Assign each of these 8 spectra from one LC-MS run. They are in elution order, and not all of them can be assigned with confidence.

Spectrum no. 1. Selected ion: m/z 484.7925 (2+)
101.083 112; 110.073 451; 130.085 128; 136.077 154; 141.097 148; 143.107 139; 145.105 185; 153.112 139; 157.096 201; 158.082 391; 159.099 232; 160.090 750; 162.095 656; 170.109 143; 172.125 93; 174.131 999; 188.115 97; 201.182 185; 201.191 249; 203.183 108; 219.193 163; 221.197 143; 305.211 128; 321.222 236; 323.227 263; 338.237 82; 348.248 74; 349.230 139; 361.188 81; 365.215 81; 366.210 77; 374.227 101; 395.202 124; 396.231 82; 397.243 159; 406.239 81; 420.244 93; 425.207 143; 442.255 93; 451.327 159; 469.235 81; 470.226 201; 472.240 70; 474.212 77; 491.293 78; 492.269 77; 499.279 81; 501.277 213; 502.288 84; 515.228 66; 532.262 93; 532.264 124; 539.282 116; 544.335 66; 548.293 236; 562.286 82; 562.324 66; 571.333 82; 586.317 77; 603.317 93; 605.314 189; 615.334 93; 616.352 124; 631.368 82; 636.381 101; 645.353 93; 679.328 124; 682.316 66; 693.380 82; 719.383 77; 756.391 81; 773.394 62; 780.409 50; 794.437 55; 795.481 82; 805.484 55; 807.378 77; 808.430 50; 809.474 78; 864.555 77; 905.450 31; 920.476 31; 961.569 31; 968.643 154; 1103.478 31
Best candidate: not identified

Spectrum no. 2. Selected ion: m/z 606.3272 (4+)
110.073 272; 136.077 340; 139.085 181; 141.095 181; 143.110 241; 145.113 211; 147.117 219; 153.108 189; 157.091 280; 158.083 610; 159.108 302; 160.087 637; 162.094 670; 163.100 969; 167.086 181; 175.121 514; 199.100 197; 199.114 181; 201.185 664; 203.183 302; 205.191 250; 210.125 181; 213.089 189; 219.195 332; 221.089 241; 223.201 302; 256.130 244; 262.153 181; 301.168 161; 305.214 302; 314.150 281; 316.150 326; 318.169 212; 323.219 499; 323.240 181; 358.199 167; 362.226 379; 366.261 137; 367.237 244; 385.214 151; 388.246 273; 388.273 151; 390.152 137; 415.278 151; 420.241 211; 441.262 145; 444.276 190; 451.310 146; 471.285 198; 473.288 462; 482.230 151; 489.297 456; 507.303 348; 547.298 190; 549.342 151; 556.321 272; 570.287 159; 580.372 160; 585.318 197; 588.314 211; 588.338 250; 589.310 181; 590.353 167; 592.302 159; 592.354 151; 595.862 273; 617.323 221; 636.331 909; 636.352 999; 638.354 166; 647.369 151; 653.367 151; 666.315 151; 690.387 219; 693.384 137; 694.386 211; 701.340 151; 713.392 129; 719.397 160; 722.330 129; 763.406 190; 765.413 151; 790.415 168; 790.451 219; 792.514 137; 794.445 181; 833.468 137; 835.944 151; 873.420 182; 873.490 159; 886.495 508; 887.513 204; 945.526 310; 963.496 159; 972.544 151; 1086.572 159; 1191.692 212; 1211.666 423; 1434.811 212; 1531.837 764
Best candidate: [iTRAQ8plex]-TTEPGTPEDGK[iTRAQ8plex]LDAQVR - 98%
Peak assignments:
- b3+, 636.352
- y11+, 1531.837
- y1+, 175.121
- y4+, 473.288
- b2-H2O+, 489.297
- b2+, 507.303
- intact tag, 305.214
- y8++, 595.862
- y10+, 1434.811
- y5+, 588.314
- b5+, 790.415
- y3-NH3+, 385.214
- y9++, 653.367

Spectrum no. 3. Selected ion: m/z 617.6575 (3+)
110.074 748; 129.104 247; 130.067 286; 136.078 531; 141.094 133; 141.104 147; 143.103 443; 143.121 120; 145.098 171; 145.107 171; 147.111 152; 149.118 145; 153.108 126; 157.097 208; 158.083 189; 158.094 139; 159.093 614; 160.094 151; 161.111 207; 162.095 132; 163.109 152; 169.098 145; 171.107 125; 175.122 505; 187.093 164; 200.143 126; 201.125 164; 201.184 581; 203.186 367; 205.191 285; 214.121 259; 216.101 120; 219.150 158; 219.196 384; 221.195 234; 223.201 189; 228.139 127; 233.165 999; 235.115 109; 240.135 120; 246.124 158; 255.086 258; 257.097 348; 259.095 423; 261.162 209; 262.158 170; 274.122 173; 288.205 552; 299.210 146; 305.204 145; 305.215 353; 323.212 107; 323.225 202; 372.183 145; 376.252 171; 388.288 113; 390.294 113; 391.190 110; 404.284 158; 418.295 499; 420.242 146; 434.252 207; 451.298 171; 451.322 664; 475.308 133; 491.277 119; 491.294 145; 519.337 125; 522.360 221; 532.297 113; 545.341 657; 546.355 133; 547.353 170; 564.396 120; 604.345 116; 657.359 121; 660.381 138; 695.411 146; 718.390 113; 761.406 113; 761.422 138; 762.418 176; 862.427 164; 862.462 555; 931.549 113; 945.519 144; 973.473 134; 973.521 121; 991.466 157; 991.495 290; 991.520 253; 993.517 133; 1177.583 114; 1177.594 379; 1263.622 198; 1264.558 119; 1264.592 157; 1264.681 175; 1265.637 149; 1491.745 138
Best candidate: no peptide assigned

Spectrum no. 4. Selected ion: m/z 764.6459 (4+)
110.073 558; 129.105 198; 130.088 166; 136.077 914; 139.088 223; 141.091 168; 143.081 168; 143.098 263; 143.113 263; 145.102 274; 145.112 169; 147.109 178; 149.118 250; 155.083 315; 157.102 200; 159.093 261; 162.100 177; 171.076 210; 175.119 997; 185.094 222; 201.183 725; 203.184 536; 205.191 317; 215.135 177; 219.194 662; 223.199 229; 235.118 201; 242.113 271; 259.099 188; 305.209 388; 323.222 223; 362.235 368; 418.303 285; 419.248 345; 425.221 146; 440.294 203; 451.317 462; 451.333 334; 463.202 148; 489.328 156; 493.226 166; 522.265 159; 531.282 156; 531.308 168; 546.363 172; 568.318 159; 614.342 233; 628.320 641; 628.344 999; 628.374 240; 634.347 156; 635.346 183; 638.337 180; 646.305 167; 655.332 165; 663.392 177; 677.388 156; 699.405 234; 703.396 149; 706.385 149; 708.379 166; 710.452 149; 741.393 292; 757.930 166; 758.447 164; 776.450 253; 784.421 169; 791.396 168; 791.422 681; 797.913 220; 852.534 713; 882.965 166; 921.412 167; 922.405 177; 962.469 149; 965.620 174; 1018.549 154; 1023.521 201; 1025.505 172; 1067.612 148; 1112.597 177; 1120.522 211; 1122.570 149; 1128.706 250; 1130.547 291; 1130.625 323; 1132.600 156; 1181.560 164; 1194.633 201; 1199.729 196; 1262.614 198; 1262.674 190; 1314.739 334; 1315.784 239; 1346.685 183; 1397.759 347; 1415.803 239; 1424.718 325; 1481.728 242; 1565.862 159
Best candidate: no confident match

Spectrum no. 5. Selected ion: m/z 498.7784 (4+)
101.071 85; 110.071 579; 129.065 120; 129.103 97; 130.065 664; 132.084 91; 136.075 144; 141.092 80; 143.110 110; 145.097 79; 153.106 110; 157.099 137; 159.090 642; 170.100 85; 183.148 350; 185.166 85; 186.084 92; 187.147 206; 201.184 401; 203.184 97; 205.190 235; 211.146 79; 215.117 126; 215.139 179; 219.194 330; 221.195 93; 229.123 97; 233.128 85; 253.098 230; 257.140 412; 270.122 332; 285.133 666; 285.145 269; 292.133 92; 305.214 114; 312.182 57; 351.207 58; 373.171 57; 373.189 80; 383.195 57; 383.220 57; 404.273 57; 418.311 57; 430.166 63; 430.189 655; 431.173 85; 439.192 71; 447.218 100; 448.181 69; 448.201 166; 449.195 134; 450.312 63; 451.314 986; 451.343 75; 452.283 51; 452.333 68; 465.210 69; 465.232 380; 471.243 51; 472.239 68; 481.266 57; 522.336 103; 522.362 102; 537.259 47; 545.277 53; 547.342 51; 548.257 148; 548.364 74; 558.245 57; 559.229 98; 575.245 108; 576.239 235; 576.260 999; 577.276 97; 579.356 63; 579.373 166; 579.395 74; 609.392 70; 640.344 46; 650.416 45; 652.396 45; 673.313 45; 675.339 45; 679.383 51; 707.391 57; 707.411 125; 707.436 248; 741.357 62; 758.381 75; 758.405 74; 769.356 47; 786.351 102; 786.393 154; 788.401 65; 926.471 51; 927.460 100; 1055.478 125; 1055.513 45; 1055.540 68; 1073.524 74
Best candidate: not identified

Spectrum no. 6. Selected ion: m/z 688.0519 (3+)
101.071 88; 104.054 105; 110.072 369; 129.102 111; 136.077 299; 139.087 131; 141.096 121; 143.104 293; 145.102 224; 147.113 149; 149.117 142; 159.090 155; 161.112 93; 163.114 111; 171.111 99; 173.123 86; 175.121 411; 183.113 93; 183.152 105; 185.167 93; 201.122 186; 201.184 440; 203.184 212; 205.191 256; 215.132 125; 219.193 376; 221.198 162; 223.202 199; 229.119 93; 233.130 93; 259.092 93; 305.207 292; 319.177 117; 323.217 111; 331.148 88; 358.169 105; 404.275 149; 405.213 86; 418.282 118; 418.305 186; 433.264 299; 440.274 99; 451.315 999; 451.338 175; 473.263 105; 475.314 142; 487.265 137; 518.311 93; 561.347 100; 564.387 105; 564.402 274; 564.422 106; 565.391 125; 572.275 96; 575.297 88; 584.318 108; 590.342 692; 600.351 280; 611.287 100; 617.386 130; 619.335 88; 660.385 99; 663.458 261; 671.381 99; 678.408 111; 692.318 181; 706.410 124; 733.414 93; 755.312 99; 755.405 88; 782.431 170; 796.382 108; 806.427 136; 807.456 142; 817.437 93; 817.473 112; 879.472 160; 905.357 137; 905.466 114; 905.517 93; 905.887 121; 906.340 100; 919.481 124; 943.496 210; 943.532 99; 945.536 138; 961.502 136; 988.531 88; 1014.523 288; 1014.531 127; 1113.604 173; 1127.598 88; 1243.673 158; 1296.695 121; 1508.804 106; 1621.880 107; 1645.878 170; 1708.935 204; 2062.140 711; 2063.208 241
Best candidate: unassigned

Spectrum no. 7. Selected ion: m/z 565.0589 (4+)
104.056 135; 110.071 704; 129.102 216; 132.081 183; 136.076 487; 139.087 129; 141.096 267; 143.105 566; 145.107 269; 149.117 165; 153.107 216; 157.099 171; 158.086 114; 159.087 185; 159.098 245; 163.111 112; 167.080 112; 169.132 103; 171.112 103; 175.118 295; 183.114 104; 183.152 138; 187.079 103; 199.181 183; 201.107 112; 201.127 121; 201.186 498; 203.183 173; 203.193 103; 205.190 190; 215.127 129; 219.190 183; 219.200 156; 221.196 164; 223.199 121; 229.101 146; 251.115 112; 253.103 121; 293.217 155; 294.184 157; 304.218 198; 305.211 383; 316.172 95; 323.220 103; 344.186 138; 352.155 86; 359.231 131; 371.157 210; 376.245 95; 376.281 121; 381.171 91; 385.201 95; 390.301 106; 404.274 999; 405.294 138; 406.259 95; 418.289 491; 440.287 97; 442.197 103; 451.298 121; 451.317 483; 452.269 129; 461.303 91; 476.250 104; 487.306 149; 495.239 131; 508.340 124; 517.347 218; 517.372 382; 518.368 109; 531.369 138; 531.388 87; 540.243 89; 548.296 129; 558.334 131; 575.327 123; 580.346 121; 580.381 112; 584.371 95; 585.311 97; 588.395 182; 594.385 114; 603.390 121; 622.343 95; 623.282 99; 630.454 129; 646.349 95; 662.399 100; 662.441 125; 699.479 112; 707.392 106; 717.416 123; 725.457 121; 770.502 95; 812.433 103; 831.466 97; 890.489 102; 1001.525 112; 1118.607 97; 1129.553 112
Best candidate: no peptide assigned

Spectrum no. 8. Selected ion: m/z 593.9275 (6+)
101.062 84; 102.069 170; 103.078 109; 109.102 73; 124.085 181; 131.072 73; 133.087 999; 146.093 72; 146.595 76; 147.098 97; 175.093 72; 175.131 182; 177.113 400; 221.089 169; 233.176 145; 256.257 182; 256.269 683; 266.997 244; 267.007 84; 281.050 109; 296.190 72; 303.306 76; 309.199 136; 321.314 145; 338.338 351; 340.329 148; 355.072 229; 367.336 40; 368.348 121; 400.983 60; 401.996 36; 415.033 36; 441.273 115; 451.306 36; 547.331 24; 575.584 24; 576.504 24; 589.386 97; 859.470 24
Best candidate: no confident match

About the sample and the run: Organism of origin: Felis catus. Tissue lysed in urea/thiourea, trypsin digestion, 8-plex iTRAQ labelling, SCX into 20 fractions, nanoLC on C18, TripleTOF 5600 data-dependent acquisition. Conditions of this sample: time: 7 days post-infection. Protease for the digest: trypsin. Instrument | TripleTOF 5600.